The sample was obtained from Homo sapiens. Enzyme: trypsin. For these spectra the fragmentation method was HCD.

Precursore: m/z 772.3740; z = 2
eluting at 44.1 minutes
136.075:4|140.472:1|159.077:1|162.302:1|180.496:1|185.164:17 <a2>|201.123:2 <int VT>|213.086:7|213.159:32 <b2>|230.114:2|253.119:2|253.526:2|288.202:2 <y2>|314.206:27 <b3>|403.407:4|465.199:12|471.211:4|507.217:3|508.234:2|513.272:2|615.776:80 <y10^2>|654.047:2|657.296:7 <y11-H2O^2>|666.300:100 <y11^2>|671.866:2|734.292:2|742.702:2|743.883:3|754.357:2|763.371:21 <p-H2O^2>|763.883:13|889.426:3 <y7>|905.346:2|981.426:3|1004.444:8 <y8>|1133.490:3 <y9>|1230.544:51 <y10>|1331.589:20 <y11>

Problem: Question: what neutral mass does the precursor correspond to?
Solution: The neutral mass is 1542.733 Da, from (m/z − 1.00728) × 2.

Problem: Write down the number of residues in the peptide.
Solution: 13 residues.

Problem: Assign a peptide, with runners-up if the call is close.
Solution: LVTPEDDELDELR, 0.99